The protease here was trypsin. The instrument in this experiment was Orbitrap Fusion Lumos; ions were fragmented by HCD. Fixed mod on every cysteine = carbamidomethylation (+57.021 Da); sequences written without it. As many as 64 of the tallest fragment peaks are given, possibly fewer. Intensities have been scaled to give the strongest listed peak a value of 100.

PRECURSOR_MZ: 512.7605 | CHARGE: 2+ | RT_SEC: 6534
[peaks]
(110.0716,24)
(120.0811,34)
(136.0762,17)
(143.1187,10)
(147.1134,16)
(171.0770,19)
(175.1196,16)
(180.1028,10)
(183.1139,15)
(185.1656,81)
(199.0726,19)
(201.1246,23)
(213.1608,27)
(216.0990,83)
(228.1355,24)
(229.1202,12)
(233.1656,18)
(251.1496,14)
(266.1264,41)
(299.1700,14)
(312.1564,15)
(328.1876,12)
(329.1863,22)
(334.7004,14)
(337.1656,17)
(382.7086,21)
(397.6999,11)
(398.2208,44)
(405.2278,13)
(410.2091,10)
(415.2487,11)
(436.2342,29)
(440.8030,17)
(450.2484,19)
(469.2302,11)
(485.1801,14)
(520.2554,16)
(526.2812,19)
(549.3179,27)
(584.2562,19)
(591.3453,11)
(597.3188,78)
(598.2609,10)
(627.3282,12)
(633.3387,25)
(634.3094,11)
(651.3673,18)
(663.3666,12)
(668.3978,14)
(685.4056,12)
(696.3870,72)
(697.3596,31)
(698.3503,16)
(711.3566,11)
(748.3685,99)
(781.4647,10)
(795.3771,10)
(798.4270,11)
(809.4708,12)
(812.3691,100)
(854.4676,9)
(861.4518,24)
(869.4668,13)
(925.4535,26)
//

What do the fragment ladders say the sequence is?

Precursor at m/z 512.7605 and 2+, hence neutral mass 1023.506 Da.

y series read C-terminus first; origin at water plus a proton (19.018):
y1 175.1196: +156.1018 = R
y3 469.2302: +294.1106 = a mass that would fit F + M(+15.99), or M + Y
y4 584.2562: +115.0260 = D
y6 812.3691: +228.1129 = a mass that would fit D + L/I, or E + V, or M + P
y7 925.4535: +113.0844 = L/I
Step from the last y ion to MH+: 99.06 = V

Beginning at a proton (1.007), read the b ions from the N-terminus:
b2 213.1608: +212.1535 = a mass that would fit L/I + V
b3 328.1876: +115.0268 = D

Joining the ladders at b 328.1876 and y 584.2562: 113.08 = L/I

That gives VLDLD<gap 294.1106>R; these steps do not settle the rest. Read L as L or I.

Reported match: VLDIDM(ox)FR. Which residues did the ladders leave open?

- M(ox)F: calculated 294.104, observed 294.1106
Its calculated mass is 1023.506 Da, and the precursor gives 1023.506.

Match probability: 99%
Annotated peaks: Imm-F at 120.0811; y(1) at 175.1196; a(2) at 185.1656; b(2) at 213.1608; b(3) at 328.1876; y(3)-CH4SO at 405.2278; y(3) at 469.2302; y(4)-CH4SO at 520.2554; y(4) at 584.2562; y(5)-CH4SO at 633.3387; y(6)-CH4SO at 748.3685; y(6) at 812.3691; y(7)-CH4SO at 861.4518; y(7) at 925.4535